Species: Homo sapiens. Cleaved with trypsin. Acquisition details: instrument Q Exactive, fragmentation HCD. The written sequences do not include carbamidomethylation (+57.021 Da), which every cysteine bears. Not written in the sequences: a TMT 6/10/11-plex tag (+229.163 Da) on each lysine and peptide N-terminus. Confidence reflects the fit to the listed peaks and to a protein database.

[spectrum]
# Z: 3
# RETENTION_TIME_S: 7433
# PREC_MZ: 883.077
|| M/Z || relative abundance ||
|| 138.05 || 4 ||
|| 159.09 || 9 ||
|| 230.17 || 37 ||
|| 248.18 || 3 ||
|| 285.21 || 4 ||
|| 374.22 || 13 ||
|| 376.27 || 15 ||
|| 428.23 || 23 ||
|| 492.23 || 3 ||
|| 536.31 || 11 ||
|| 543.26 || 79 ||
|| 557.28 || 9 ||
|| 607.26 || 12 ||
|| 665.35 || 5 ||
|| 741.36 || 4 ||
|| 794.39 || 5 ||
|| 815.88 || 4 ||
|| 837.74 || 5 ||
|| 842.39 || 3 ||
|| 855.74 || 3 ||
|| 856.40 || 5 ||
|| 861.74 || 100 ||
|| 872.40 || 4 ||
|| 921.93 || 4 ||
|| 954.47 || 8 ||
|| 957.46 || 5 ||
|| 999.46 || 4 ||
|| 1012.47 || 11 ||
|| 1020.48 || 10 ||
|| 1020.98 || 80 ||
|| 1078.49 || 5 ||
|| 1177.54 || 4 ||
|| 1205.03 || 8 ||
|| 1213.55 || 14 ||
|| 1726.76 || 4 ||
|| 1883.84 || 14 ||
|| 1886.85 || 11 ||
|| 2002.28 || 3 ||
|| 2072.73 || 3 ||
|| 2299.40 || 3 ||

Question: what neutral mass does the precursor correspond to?
A neutral mass of 2646.209 Da follows from (m/z − 1.00728) × 3.

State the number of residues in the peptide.
17 residues in total.

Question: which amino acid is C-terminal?
Lysine (K).

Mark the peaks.
159.09,Imm-W
230.17,tag ion
376.27,y1
428.23,b2-64
492.23,b2
536.31,y2
543.26,b3-64
557.28,y6^2+
607.26,b3
665.35,y3
741.36,b5-64
794.39,y4
861.74,p-64^3+
872.40,y11^2+
921.93,y12^2+
954.47,b7-64
957.46,y5
1012.47,y14-17^2+
1020.98,y14^2+
1078.49,y15^2+
1726.76,y11-17

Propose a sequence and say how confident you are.
1) M[Oxidation]DDPTVNWSNERYEECK	99%

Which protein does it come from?
Eukaryotic peptide chain release factor GTP-binding subunit ERF3A (GSPT1, P15170), residues 222 to 238.

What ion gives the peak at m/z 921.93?
The signal at m/z 921.93 is annotated y12^2+: the last 12 residues (VNWSNERYEECK), charge 2+.

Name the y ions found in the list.
y1, y2, y3, y4, y5, y6, y11, y12, y14 and y15.